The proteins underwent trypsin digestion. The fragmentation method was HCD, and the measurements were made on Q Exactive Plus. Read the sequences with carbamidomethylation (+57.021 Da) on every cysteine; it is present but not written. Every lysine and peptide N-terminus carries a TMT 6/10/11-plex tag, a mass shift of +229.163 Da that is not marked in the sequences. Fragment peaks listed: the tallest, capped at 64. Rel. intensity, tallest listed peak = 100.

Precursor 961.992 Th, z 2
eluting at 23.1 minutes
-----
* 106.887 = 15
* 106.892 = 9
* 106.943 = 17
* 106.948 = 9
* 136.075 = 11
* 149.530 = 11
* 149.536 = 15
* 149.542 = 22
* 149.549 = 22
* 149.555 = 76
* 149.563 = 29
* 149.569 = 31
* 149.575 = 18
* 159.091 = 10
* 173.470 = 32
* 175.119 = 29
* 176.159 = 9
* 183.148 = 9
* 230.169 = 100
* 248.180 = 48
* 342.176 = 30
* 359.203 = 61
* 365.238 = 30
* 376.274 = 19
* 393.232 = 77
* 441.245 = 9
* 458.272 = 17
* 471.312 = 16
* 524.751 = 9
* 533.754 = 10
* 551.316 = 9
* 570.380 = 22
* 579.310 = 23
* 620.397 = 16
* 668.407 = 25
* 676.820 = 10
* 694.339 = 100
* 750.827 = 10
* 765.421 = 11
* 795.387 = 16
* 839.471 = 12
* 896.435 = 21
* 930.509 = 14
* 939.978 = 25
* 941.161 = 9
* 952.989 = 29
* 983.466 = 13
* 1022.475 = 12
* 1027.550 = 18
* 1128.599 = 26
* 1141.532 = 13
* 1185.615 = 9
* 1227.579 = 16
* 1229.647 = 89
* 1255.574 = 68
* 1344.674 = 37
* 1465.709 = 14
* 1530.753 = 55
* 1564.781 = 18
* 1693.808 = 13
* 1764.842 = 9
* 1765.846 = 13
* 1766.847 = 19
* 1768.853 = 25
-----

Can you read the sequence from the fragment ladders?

The precursor m/z of 961.992 at charge 2+ translates to a neutral mass of 1921.969 Da.

y fragments, read from the C-terminus, starting with one water and one proton (19.018):
y1 175.119: +156.101 = R
y3 359.203: +184.084 = possibly P + S
y4 458.272: +99.069 = V
y6 668.407: +210.135 = possibly L/I + P
y8 839.471: +171.064 = possibly G + N
y10 1027.550: +188.079 = possibly G + M, or S + T
y11 1128.599: +101.049 = T
y12 1229.647: +101.048 = T
y13 1344.674: +115.027 = D
y14 1530.753: +186.079 = W
Final y -> MH+: 392.22 = Y with the terminal +229.16

b series, N-terminal residue first, counted from a proton (1.007):
b1 393.232: +392.225 = Y with the terminal +229.16
b2 579.310: +186.078 = W
b3 694.339: +115.029 = D
b4 795.387: +101.048 = T
b5 896.435: +101.048 = T
b6 983.466: +87.031 = S
b8 1141.532: +158.066 = possibly A + S, or G + T
b9 1255.574: +114.042 = N
b11 1465.709: +210.135 = possibly L/I + P
b12 1564.781: +99.072 = V
Remaining mass between the last b ion and MH+ - H2O: 340.19 = a stretch of undetermined residues

From b 983.466, y 839.471 and the neutral mass: 101.05 = T
From b 1141.532, y 839.471 and the neutral mass: 57.02 = G

Combined: YWDTTSTGN{210.135}V{184.084}R. These steps give only the mass of each gap.

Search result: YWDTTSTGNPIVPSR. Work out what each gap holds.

210.135: PI, 210.137 by calculation
184.084: PS, 184.085 by calculation
Whole peptide: calculated 1921.974 Da, measured 1921.969.

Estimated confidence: high
Interpreted peaks: 136.08 [imm(Y)], 159.09 [imm(W)], 175.12 [y(1)+], 230.17 [whole tag], 342.18 [y(3)-NH3+], 359.20 [y(3)+], 365.24 [a(1)+], 393.23 [b(1)+], 441.25 [y(4)-NH3+], 458.27 [y(4)+], 551.32 [a(2)+], 579.31 [b(2)+], 668.41 [y(6)+], 694.34 [b(3)+], 765.42 [y(7)-NH3+], 795.39 [b(4)+], 839.47 [y(8)+], 896.44 [b(5)+], 952.99 [p-H2O++], 983.47 [b(6)+], 1027.55 [y(10)+], 1128.60 [y(11)+], 1141.53 [b(8)+], 1227.58 [a(9)+], 1229.65 [y(12)+], 1255.57 [b(9)+], 1344.67 [y(13)+], 1465.71 [b(11)+], 1530.75 [y(14)+], 1564.78 [b(12)+]